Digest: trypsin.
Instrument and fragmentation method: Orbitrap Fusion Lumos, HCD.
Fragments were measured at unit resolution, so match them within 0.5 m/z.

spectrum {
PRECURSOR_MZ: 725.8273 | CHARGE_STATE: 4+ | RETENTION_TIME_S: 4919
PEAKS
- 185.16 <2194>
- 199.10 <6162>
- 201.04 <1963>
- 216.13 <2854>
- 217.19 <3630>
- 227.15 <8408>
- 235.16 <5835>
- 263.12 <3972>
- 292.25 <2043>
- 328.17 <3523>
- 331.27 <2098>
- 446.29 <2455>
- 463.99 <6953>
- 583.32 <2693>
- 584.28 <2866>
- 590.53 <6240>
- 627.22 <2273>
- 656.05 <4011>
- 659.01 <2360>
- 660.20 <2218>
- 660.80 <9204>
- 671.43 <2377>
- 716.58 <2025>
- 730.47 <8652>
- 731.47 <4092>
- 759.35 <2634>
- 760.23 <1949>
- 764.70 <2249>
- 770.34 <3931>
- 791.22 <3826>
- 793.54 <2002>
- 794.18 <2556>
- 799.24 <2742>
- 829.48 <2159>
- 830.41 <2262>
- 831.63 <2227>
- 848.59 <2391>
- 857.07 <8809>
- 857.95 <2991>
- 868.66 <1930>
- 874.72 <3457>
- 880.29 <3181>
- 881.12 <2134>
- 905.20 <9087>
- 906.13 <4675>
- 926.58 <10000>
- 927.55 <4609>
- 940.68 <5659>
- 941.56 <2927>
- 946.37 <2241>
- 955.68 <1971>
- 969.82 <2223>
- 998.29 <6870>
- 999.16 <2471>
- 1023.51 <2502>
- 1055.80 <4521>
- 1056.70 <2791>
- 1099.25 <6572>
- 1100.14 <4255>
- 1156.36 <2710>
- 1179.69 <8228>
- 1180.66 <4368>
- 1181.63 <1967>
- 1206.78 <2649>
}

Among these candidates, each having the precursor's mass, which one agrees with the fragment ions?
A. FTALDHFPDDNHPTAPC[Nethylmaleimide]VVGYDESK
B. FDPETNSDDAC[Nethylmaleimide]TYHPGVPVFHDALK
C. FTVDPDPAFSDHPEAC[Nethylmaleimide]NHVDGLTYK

The answer is B, FDPETNSDDAC[Nethylmaleimide]TYHPGVPVFHDALK.

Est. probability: 99%
Ions assigned: a2 = 235.16 | b2 = 263.12 | y5^2 = 292.25 | y3 = 331.27 | y4 = 446.29 | y8^2 = 463.99 | y5 = 583.32 | y11^2 = 590.53 | y12^2 = 659.01 | y6 = 730.47 | y6 M+1 = 731.47 | y14^2 or b7 = 791.22 | y7 = 829.48 | y23^3 = 880.29 | y15^2 = 905.20 | y8 = 926.58 | y8 M+1 = 927.55 | y16^2 = 940.68 | y17^2 = 998.29 | y18^2 = 1055.80 | y19^2 = 1099.25 | y20^2 = 1156.36 | y11 = 1179.69 | y11 M+1 = 1180.66 | y21^2 = 1206.78